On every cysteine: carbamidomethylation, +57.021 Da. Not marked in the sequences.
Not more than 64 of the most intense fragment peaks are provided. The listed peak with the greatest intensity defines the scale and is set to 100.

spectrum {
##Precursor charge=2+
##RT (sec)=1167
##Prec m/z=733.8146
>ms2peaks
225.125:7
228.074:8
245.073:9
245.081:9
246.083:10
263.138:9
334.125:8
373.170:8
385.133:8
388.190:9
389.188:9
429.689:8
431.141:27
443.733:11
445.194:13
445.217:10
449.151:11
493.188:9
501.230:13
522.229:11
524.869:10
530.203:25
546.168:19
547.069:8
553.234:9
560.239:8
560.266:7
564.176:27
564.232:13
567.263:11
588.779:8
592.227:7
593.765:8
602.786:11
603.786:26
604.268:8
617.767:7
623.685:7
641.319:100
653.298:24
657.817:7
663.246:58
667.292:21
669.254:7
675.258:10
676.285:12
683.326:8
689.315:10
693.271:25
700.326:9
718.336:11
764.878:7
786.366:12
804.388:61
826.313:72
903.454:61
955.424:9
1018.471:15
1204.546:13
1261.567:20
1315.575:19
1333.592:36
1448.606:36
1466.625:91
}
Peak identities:
y3: 334.13
y4: 449.15
y5: 564.18
y6: 663.25
y7: 826.31
b7: 641.32
b8: 804.39
b9: 903.45
b10: 1018.47
b11^2: 567.26
b12: 1204.55
b12^2: 602.79
b13: 1333.59
b13^2: 667.29
y2-H2O: 245.07
y4-H2O: 431.14
y5-H2O: 546.17
b8-H2O: 786.37
b10-NH3^2: 501.23
b12-H2O^2: 593.77
b13-H2O: 1315.58
precursor: 1466.63
internal VY: 263.14
internal PVYVN(+0.98)D: 689.32
Best hit: GKDSGPVYVN(+0.98)DAED, very high
Protein match: Large ribosomal subunit protein bL17 (rplQ, B8H4G0)

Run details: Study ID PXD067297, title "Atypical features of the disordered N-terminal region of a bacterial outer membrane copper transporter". The sample material stems from Caulobacter vibrioides NA1000. Sample details: strain: NA1000; medium: PYE. The proteins were cleaved with trypsin. Mass spectrometer used: timsTOF Pro.